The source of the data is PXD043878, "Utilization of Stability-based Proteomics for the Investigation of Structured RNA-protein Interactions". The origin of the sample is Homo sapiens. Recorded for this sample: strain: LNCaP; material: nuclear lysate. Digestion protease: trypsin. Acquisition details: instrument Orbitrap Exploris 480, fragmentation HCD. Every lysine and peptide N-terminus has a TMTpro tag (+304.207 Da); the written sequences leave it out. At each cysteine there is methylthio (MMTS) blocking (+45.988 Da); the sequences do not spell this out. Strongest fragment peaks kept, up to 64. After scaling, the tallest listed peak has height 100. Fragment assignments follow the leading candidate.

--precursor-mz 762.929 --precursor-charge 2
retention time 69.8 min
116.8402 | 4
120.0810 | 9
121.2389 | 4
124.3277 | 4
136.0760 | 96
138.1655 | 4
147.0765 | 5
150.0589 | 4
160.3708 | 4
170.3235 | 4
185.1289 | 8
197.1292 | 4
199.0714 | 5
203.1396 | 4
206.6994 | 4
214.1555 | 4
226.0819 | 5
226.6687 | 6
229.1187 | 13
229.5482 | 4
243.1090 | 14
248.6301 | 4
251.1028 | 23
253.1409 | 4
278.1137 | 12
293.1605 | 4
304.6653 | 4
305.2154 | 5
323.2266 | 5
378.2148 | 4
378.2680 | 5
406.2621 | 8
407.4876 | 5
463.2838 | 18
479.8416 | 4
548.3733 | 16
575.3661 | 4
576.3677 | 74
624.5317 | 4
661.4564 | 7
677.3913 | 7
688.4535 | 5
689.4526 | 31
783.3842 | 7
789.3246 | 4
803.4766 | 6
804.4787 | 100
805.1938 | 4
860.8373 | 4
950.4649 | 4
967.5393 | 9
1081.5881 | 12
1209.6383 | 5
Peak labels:
y2 +AL: 203.1396
b1 +T: 406.2621
b2 +G: 463.2838
b3 +L: 576.3677
b4 +I: 689.4526
b5 +D: 804.4787
b6 +Y: 967.5393
b7 +N: 1081.5881
b8 +Q: 1209.6383
y2-H2O: 185.1289
a1: 378.2680
a3: 548.3733
a4: 661.4564
int ID: 229.1187
int NQ: 243.1090
int YN: 278.1137
immonium Y: 136.0760
whole tag: 305.2154
Sequence: TGLIDYNQLAL
Confidence: almost certain
Theoretical neutral mass: 1523.8520 Da
Bonds covered: 9 of 10
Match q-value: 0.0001
Source protein: Serine hydroxymethyltransferase, mitochondrial (SHMT2, P34897)
Measured neutral mass: 1523.843 Da